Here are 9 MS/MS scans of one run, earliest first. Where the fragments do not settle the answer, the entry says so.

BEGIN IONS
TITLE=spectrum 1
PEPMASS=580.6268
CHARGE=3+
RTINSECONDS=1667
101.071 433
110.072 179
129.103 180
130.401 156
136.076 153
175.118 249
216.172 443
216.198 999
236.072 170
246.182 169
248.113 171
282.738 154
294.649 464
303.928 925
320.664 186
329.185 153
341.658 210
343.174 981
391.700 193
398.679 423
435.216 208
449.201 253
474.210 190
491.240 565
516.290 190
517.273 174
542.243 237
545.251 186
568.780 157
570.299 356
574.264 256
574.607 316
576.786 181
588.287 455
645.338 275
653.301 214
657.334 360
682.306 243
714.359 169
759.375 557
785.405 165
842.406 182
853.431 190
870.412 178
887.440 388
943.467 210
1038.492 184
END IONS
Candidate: QHPQPPPAQNQN(deam)QVR
P(correct): 0.60
Next best: QHPQPPPAQNQ(deam)NQVR, probability 0.20; QHPQPPPAQNQNQ(deam)VR, probability 0.15; QHPQPPPAQN(deam)QNQVR, probability 0.05
The fragments leave the site open.
Measured neutral mass: 1738.859 Da
Peak assignments, taking the likeliest candidate: b6(2+) at 343.174 | b4 at 491.240 | y6 at 759.375 | b5(2+) at 294.649 | b5 at 588.287 | a1 at 101.071 | y7 at 887.440 | y5 at 645.338 | y1 at 175.118 | b7(2+) at 391.700 | b8 at 853.431 | b4-NH3 at 474.210 | y9-NH3 at 1038.492 | y10(2+) at 576.786 | immonium H at 110.072 | y7-NH3 at 870.412 | y4 at 517.273 | b2-H2O at 248.113

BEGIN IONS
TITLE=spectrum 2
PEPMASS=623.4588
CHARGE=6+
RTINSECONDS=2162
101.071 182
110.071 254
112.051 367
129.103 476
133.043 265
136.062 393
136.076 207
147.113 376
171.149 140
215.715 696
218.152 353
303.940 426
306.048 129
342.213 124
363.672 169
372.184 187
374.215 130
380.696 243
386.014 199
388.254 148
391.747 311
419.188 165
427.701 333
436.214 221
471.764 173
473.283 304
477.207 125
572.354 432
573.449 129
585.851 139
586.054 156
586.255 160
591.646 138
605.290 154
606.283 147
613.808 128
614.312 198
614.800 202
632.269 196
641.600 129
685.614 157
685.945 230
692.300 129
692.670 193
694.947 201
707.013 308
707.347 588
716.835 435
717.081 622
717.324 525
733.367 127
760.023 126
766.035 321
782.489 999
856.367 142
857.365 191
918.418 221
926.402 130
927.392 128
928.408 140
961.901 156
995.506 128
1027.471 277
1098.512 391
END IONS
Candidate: KRPC(cam)NSQPC(cam)NQRPDDQC(cam)KDSSPHC(cam)PLVVQAR with an M+1 precursor
P(correct): 0.80
Next best: KRPC(cam)NSQPC(cam)N(deam)QRPDDQC(cam)KDSSPHC(cam)PLVVQAR, probability 0.05
Deamidation and a 13C precursor both add about 1 Da.
Measured neutral mass: 3734.709 Da (M+1 peak)
Peak assignments, taking the likeliest candidate: y7 at 782.489 | y5 at 572.354 | b7-NH3(2+) at 427.701 | y7(2+) at 391.747 | y4 at 473.283 | immonium C(cam) at 133.043 | immonium H at 110.071 | b7(2+) at 436.214 | b6(2+) at 372.184 | immonium Q at 101.071 | y8(2+) at 471.764 | b6-NH3(2+) at 363.672 | internal-PHC(cam)PL at 605.290 | y3 at 374.215 | y13(2+) at 733.367

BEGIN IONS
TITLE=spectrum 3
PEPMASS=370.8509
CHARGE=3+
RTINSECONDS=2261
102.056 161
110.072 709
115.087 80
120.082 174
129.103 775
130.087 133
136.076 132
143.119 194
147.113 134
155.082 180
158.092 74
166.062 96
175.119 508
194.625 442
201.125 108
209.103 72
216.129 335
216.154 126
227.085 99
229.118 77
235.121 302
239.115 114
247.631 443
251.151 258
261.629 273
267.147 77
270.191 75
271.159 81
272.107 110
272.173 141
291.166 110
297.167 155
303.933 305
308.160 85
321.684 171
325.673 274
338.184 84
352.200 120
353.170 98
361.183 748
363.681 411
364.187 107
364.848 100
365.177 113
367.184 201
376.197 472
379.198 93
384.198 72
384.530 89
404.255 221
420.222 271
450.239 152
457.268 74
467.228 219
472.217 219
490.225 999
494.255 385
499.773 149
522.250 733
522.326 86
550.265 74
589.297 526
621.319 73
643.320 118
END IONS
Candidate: C(pyrocam)KLHVEGER
P(correct): 0.75
Next best: none close
Measured neutral mass: 1109.531 Da
Peak assignments: y4 at 490.225 | y3 at 361.183 | b4 at 522.250 | immonium H at 110.072 | y5 at 589.297 | y1 at 175.119 | y6(2+) at 363.681 | a4 at 494.255 | b4(2+) at 261.629 | y7(2+) at 420.222 | internal-LH at 251.151 | y4-H2O at 472.217 | b3-H2O at 367.184 | immonium E at 102.056 | p-NH3(3+) at 365.177 | b2 at 272.107 | internal-VE-CO at 201.125 | p-H2O(3+) at 364.848 | internal-VE at 229.118 | y1-NH3 at 158.092 | b5 at 621.319

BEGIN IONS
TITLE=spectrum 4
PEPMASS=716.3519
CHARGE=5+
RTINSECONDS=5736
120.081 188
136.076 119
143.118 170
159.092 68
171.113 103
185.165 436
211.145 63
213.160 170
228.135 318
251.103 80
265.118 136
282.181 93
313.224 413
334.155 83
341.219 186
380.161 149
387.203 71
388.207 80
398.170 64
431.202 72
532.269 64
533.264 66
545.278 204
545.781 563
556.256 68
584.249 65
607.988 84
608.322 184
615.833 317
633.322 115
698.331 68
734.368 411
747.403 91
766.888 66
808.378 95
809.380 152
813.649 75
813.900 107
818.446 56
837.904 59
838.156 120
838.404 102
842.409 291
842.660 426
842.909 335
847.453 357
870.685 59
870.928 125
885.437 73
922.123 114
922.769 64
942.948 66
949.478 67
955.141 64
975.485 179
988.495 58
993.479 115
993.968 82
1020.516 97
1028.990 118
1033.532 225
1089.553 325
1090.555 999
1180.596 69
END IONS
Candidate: VLDGM(ox)TVVHSIELQ(-nh3)ATDGHDRPLTDC(cam)TIVNSGK
P(correct): 0.30
Next best: none close
Measured neutral mass: 3576.723 Da
Peak assignments: a2 at 185.165 | b2 at 213.160 | y19(2+) at 1028.990 | y9 at 993.479 | y16(2+) at 885.437 | y4-H2O at 387.203 | y26(3+) at 949.478 | y17(2+) at 942.948

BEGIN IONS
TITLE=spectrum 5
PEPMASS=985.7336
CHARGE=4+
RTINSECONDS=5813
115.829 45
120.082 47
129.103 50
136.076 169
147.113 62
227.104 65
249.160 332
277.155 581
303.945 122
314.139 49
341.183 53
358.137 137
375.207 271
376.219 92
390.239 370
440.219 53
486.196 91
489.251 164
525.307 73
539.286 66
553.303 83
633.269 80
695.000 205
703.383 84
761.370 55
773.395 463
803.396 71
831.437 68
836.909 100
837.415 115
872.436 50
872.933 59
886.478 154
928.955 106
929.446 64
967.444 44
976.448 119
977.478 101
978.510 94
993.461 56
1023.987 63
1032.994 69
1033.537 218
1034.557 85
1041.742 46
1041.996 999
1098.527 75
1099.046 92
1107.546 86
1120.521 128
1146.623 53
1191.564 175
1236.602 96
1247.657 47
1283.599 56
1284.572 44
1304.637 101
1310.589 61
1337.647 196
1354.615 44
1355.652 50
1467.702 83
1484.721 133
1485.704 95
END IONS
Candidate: IYIYPDKLGYETTDALPESSTC(cam)SSTLFLPHYASAK with an M+1 precursor
P(correct): 0.90
Next best: none close
Theoretical neutral mass: 3937.8972 Da
Bond coverage: 16 of 34
Measured neutral mass: 3938.905 Da (M+1 peak)
Peak assignments: y19(2+) at 1041.996 | b2 at 277.155 | y7 at 773.395 | b3 at 390.239 | a2 at 249.160 | y9 at 1033.537 | y19(3+) at 695.000 | y22(2+) at 1191.564 | immonium Y at 136.076 | y8 at 886.478 | b20-NH3(2+) at 1120.521 | b14(2+) isotope at 837.415 | b16(2+) at 928.955 | b17(2+) at 977.478 | b14(2+) at 836.909 | y4 at 376.219 | b4 at 553.303 | y20(2+) at 1098.527 | a4 at 525.307 | b18-H2O(2+) at 1032.994 | y5 at 539.286 | internal-PE at 227.104 | y1 at 147.113 | b15(2+) isotope at 872.933 | y24-H2O(2+) at 1283.599 | y18(2+) at 993.461 | internal-YIY at 440.219 | y10 at 1146.623 | internal-PDK at 341.183 | y1-H2O at 129.103 | b15(2+) at 872.436 | y11 at 1247.657 | immonium F at 120.082

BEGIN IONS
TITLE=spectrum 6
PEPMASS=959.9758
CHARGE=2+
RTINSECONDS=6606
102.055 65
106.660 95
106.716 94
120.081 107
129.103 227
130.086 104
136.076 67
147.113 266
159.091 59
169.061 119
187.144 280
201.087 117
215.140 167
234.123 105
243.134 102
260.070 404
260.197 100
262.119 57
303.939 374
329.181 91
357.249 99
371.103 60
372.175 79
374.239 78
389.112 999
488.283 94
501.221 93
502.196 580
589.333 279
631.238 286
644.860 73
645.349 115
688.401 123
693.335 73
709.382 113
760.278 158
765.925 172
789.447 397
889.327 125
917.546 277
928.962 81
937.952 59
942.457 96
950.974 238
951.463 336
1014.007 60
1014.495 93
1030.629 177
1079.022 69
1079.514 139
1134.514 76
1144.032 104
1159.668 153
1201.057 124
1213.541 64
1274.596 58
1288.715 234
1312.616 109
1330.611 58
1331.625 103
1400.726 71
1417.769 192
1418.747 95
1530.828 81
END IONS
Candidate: (fo)-C(cam)AELEEELKTVTNNLK
P(correct): 0.90
Next best: none close
Theoretical neutral mass: 1917.9354 Da
Precursor error: +0.9 ppm
Bond coverage: 14 of 15
Measured neutral mass: 1917.937 Da
Peak assignments: b3 at 389.112 | b4 at 502.196 | b2 at 260.070 | y7 at 789.447 | p-NH3(2+) at 951.463 | b5 at 631.238 | y5 at 589.333 | y8 at 917.546 | y1 at 147.113 | p-H2O(2+) at 950.974 | y11 at 1288.715 | y1-H2O at 129.103 | y12 at 1417.769 | y9 at 1030.629 | y13(2+) at 765.925 | internal-EL-CO at 215.140 | b6 at 760.278 | y10 at 1159.668 | b7 at 889.327 | y6 at 688.401 | internal-AE at 201.087 | y12(2+) at 709.382 | b11-H2O at 1312.616 | y1-NH3 at 130.086 | internal-EL at 243.134 | y2 at 260.197 | y4 at 488.283 | internal-ELEE at 501.221 | y13 at 1530.828 | internal-ELE at 372.175 | y3 at 374.239 | y11(2+) at 644.860 | y12-NH3 at 1400.726 | immonium E at 102.055 | b10-H2O at 1213.541 | b3-H2O at 371.103 | b11 at 1330.611

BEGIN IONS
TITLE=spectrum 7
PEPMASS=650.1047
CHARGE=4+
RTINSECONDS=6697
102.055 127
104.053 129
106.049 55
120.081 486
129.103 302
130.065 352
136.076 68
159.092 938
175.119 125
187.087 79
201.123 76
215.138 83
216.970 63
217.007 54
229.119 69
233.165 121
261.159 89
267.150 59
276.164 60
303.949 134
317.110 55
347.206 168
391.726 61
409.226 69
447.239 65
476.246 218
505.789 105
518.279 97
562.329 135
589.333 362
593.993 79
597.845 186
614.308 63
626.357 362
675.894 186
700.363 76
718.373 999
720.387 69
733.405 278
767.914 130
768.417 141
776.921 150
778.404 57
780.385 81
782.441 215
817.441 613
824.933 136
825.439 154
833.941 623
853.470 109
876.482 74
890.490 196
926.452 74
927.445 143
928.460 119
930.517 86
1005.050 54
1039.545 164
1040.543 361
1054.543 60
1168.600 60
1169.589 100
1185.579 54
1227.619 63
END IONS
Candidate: SRKPGLEELLAGVDSNLVELEATR with an M+1 precursor
P(correct): 0.99
Next best: none close
Theoretical neutral mass: 2595.3868 Da
Bond coverage: 15 of 23
Measured neutral mass: 2596.390 Da (M+1 peak)
Peak assignments: y6 at 718.373 | b16(2+) at 833.941 | y7 at 817.441 | y5 at 589.333 | b12(2+) at 626.357 | b14(2+) at 733.405 | y4 at 476.246 | b17(2+) at 890.490 | b13(2+) at 675.894 | b11(2+) at 597.845 | y3 at 347.206 | b16-NH3(2+) at 825.439 | b15(2+) at 776.921 | b15-NH3(2+) at 768.417 | b16-H2O(2+) at 824.933 | b10(2+) at 562.329 | b15-H2O(2+) at 767.914 | immonium E at 102.055 | y1 at 175.119 | b9(2+) at 505.789 | b15(3+) at 518.279 | y8 at 930.517 | b17(3+) at 593.993 | internal-VE-CO at 201.123 | y6-H2O at 700.363 | y7(2+) at 409.226 | internal-VE at 229.119 | y2 at 276.164 | internal-DSN at 317.110

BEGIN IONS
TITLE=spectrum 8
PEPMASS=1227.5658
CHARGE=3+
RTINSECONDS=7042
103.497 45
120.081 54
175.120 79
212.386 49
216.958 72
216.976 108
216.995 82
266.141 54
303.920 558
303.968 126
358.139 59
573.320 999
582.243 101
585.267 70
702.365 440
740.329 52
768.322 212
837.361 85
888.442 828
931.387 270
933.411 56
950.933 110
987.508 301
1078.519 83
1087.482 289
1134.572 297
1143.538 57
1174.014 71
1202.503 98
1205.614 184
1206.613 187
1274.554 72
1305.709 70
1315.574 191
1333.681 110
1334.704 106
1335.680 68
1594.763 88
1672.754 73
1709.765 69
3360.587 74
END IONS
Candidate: HAQGGMWYGVDINNENIADNFQAFVWEPAMVR with an M+1 precursor
P(correct): 0.30
Next best: HAQGGMWYGVDIN(deam)NENIADNFQAFVWEPAMVR, probability 0.25; HAQGGMWYGVDINN(deam)ENIADNFQAFVWEPAMVR, probability 0.25; HAQGGMWYGVDINNEN(deam)IADNFQAFVWEPAMVR, probability 0.10
Measured neutral mass: 3679.676 Da (M+1 peak)
Peak assignments, taking the likeliest candidate: y5 at 573.320 | y7 at 888.442 | y6 at 702.365 | y8 at 987.508 | y9 at 1134.572 | b10 at 1087.482 | b8 at 931.387 | b7 at 768.322 | b12 at 1315.574 | y10 isotope at 1206.613 | y10 at 1205.614 | y11 at 1333.681 | b6 at 582.243 | b11 at 1202.503 | y13 at 1594.763 | y1 at 175.120 | b21(2+) at 1174.014 | immonium F at 120.081 | a7 at 740.329

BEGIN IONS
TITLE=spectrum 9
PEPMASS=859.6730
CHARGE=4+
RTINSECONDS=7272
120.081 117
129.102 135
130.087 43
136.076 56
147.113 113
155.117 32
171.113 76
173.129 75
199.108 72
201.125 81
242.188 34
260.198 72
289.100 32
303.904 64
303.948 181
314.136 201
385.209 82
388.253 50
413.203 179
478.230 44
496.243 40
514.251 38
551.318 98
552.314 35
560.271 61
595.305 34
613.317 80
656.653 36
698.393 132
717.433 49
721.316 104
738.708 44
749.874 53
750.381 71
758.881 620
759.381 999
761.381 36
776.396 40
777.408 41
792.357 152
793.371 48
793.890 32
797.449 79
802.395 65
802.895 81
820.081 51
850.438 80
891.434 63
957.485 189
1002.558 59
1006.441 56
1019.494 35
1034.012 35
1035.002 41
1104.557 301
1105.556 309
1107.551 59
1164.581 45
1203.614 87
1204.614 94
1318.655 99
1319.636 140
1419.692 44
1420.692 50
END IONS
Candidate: LWNEWC(cam)RTTDTVRLSPTDVFC(cam)VFYQLK with an M+1 precursor
P(correct): 0.95
Next best: none close
Theoretical neutral mass: 3433.6588 Da
Bond coverage: 13 of 26
Measured neutral mass: 3434.663 Da (M+1 peak)
Peak assignments: y12(2+) isotope at 759.381 | y12(2+) at 758.881 | y8 isotope at 1105.556 | y8 at 1104.557 | internal-PTD at 314.136 | y7 at 957.485 | internal-PTDV at 413.203 | b21(2+) at 1319.636 | y1-H2O at 129.102 | y5 at 698.393 | immonium F at 120.081 | y1 at 147.113 | y10 at 1318.655 | y4 at 551.318 | y9 isotope at 1204.614 | y9 at 1203.614 | y13(2+) isotope at 802.895 | y14-NH3(2+) at 850.438 | y6 at 797.449 | y2 at 260.198 | y12-H2O(2+) isotope at 750.381 | y13(2+) at 802.395 | internal-PTDVF at 560.271 | immonium Y at 136.076 | y12-H2O(2+) at 749.874 | y3 at 388.253 | y11 isotope at 1420.692 | y11 at 1419.692 | y1-NH3 at 130.087 | y2-H2O at 242.188 | y13-NH3(2+) at 793.890

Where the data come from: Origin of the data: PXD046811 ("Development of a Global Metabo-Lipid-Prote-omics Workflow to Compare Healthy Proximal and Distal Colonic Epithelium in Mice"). Organism of origin: Mus musculus. The sample: genotype: wild type; health: healthy. Enzyme used for proteolysis: trypsin. The instrument in this experiment was Q Exactive HF-X; ions were fragmented by HCD.